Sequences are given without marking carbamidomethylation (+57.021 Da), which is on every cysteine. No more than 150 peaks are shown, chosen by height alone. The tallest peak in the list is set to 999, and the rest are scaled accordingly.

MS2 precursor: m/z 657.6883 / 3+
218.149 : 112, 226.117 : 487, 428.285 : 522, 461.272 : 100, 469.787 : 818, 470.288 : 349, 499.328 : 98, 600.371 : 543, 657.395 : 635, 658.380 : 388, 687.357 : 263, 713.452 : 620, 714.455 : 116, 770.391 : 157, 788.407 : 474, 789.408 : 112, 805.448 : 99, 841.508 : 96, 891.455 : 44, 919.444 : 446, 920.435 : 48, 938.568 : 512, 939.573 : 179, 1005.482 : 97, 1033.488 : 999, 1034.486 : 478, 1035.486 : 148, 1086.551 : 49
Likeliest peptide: RLQASMTMNPQLTAPIAK
Probability correct: 99%
Could also be: n/a
Molecular formula: C84H147N25O25S2
Explained intensity: 85%
Bond coverage: 10 of 17
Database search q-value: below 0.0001
Ions assigned: y(2) +AK 218.149, y(4) +PI 428.285, y(5) +A 499.328, y(6) +T 600.371, y(7) +L 713.452, y(8) +Q 841.508, y(9) +P 938.568, y(9) 2+ 469.787, b(6) 687.357, b(7) +T 788.407, b(8) +M 919.444, b(9) +N 1033.488, y(9)-NH3 2+ 461.272, b(7)-H2O 770.391, a(8) 891.455, internal PQ 226.117, y(9) 2+ M+1 470.288, y(7) M+1 714.455, b(7) M+1 789.408, y(9) M+1 939.573, b(9) M+1 1034.486, b(9) M+2 1035.486

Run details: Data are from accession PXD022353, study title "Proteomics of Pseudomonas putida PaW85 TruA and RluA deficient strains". Species of origin: Pseudomonas putida KT2440. Proteolysis was carried out with trypsin. These spectra were measured on LTQ Orbitrap XL.